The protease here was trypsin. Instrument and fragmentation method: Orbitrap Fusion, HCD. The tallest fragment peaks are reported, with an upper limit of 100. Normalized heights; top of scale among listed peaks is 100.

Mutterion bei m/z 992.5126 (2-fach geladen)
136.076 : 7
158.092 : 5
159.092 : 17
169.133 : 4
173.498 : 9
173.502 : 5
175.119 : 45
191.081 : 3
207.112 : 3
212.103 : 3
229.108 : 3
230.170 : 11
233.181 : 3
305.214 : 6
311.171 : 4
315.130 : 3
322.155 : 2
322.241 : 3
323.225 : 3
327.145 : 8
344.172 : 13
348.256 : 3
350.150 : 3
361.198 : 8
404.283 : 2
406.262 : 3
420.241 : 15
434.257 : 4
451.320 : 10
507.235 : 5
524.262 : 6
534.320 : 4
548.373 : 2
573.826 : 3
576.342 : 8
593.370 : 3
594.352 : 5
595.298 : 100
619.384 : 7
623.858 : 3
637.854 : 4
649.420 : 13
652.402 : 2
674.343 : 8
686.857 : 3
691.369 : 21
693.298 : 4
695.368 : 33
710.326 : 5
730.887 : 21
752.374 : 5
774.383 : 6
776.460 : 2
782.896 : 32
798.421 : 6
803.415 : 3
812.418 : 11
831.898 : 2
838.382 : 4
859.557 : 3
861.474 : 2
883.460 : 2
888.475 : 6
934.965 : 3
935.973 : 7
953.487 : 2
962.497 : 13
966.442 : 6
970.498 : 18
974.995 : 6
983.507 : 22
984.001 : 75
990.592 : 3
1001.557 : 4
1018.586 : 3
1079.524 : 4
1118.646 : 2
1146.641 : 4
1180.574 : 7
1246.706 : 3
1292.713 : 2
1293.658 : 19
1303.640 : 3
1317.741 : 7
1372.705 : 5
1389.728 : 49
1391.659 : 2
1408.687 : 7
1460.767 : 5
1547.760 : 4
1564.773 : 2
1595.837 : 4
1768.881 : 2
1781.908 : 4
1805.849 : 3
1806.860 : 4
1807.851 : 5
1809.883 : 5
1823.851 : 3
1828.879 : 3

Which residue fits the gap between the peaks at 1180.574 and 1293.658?
The spacing comes out at 113.084. That corresponds to leucine or isoleucine (L/I), residue mass 113.084.

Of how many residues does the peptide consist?
13 residues.

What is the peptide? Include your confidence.
(+304.21)-DRDITLQQDAYWR - almost certain

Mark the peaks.
136.076 [imm. Y] | 158.092 [y1-NH3] | 159.092 [imm. W] | 175.119 [y1] | 305.214 [intact tag] | 315.130 [int. QDA] | 322.155 [int. YW-CO] | 344.172 [y2-NH3] | 350.150 [int. YW] | 361.198 [y2] | 420.241 [b1] | 507.235 [y3-NH3] | 524.262 [y3] | 573.826 [b7++] | 576.342 [b2] | 595.298 [y4] | 637.854 [b8++] | 674.343 [b3-NH3] | 686.857 [b9-NH3++] | 691.369 [b3] | 693.298 [y5-NH3] | 695.368 [b9++] | 710.326 [y5] | 730.887 [b10++] | 774.383 [y12-NH3++] | 782.896 [y12++] | 803.415 [b11-H2O++] | 812.418 [b11++] | 838.382 [y6] | 888.475 [b5-NH3] | 966.442 [y7] | 983.507 [precursor-H2O++] | 984.001 [precursor-NH3++] | 990.592 [a6] | 1001.557 [b6-NH3] | 1018.586 [b6] | 1079.524 [y8] | 1118.646 [a7] | 1146.641 [b7] | 1180.574 [y9] | 1293.658 [y10] | 1372.705 [b9-NH3] | 1389.728 [b9] | 1391.659 [y11-NH3] | 1408.687 [y11] | 1460.767 [b10] | 1547.760 [y12-NH3] | 1564.773 [y12]

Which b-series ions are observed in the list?
b1, b2, b3, b6, b7, b8, b9, b10 and b11.

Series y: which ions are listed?
y1, y2, y3, y4, y5, y6, y7, y8, y9, y10, y11 and y12.

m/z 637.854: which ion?
m/z 637.854 is due to b8++, that is, the first 8 residues (DRDITLQQ), charge 2+.

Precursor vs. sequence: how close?
The computed m/z is 992.5140; the error is therefore -1.4 ppm.